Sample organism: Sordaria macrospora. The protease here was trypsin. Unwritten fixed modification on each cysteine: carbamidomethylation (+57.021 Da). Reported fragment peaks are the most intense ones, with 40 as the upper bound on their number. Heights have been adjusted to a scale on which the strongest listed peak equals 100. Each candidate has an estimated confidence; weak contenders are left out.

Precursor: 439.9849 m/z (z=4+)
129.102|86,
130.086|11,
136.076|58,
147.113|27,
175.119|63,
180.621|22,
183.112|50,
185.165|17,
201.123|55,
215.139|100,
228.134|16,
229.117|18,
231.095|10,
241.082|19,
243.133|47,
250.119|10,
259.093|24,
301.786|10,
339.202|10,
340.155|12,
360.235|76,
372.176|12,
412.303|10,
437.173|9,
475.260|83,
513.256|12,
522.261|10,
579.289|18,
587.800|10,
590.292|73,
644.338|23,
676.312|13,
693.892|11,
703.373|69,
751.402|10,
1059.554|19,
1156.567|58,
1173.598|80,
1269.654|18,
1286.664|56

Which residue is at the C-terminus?
R (arginine).

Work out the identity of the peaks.
215.14: a2
475.26: y4
1173.60: y10
360.24: y3
590.29: y5
703.37: y6
175.12: y1
1156.57: y10-17
201.12: int(EV-28)
243.13: b2
259.09: int(EE)
180.62: y3(2+)
1059.55: y9
241.08: int(EE-18)
229.12: int(EV)
1269.65: y11-17
228.13: int(LN)
372.18: b3

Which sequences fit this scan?
  IEEVLNNNKLDN[+0.9840]GKR | 99%

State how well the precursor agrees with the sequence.
Calc. m/z 439.9852, error -0.6 ppm.

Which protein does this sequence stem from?
HPt domain-containing protein (SMACR_06235, A0A8S8ZMH7), residues 60 to 74.

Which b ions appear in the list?
b2 and b3.